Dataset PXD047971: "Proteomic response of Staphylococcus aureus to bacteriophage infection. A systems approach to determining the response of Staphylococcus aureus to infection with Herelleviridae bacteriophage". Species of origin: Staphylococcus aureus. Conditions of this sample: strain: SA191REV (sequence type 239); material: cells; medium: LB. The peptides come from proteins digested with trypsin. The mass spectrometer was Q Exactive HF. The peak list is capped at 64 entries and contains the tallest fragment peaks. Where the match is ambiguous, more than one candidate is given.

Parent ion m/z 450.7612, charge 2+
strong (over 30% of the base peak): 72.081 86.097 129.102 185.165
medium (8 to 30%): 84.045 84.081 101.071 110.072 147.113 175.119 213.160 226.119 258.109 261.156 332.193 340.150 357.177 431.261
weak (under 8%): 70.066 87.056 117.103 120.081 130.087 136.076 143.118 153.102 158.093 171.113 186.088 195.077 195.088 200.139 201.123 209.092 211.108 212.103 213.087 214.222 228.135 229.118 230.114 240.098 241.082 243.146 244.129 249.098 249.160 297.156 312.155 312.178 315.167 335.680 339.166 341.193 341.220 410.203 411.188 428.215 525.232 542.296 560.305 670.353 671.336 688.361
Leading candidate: LVQEVANK
ID confidence: confident
Modifications: none; Monoisotopic mass: 899.5076 Da; Share of listed intensity explained: 83%; Cleavages seen: 6 of 7; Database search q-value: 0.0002; Precursor neutral mass: 899.508 Da; Order not shown by the fragments: L1-V2
Labelled peaks: 72.081 (imm(V)), 84.045 (imm(E-H2O)), 84.081 (imm(K-NH3)), 86.097 (imm(L/I)), 87.056 (imm(N)), 101.071 (imm(Q)), 129.102 (y1-H2O), 130.087 (y1-NH3), 143.118 (VA-CO internal), 147.113 (y1), 158.093 (AN-CO internal), 171.113 (VA internal), 185.165 (a2), 186.088 (AN internal), 200.139 (VQ-CO internal), 201.123 (EV-CO internal), 211.108 (EV-H2O internal), 213.160 (b2), 228.135 (VQ internal), 229.118 (EV internal), 230.114 (QE-CO internal), 240.098 (QE-H2O internal), 243.146 (y2-H2O), 244.129 (y2-NH3), 258.109 (QE internal), 261.156 (y2), 315.167 (y3-NH3), 332.193 (y3), 335.680 (y6-H2O(2+)), 339.166 (VQE-H2O internal), 341.220 (b3), 357.177 (VQE internal), 428.215 (QEVA internal), 431.261 (y4), 542.296 (y5-H2O), 560.305 (y5), 670.353 (y6-H2O), 671.336 (y6-NH3), 688.361 (y6)